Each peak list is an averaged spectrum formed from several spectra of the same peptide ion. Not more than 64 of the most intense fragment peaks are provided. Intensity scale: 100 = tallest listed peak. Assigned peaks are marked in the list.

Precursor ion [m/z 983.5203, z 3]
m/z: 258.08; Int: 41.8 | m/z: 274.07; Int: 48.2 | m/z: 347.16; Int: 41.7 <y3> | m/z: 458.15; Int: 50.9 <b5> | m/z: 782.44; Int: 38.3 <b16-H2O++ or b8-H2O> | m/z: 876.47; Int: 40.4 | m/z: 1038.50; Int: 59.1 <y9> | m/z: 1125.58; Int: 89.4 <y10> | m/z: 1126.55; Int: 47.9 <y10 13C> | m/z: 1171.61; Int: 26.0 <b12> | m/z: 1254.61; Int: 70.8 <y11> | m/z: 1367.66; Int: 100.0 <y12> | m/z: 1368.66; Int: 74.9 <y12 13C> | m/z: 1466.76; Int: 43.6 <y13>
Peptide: TDAAVQTLSGINPDVVLESYSLNITTVK (prob. 90%)
Modified residues: none; Calculated mass: 2947.5390 Da; Explained intensity: 83%; Cleavages seen: 8 of 27; Order not fixed by the main ion series: T1-V5, Q6-N12, P13-V15, Y20-T25, T26-K28

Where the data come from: Species sampled: Zea mays. Fragmentation was done with HCD. Fragments were measured at unit resolution, so match them within 0.5 m/z.